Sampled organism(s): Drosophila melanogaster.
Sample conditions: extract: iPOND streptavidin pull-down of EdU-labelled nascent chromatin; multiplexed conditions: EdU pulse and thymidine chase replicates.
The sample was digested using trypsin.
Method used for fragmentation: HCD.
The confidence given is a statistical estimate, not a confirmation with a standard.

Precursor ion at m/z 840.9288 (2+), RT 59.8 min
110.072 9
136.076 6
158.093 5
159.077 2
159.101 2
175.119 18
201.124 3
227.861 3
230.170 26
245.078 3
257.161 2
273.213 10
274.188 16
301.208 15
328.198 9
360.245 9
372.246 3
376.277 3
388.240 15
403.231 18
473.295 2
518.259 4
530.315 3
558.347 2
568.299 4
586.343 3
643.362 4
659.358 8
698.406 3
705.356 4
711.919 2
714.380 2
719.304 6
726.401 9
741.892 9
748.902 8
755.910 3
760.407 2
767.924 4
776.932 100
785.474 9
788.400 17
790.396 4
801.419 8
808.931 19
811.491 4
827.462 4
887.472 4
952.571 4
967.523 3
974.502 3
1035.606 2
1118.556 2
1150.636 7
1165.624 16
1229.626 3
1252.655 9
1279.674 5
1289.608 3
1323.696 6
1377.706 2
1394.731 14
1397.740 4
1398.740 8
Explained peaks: 175.119 (y1) | 274.188 (y2) | 403.231 (y3) | 518.259 (y4) | 301.208 (b1) | 388.240 (b2) | 586.343 (b4) | 643.362 (b5) | 790.396 (b6) | 158.093 (y1-NH3) | 257.161 (y2-NH3) | 714.380 (y6-CH4SO) | 827.462 (y7-CH4SO) | 974.502 (y8-CH4SO) | 1229.626 (y11-CH4SO) | 726.401 (b6-CH4SO) | 952.571 (b8-CH4SO) | 273.213 (a1) | 360.245 (a2) | 558.347 (a4) | 808.931 (p-CH4SO 2+) | 230.170 (intact tag)
Call: (tmt)-ASPTGM(ox)ILM(ox)DEVR
Est. probability: 0.99
Elemental formula: C67[13C]4H122N17[15N]O24S2
Theoretical neutral mass: 1679.8425 Da
Error: +0.3 ppm
Share of listed intensity explained: 37%
Bonds covered: 9 of 12
Species: Drosophila melanogaster
Residues the ladder does not order: P3-T4, I7-M9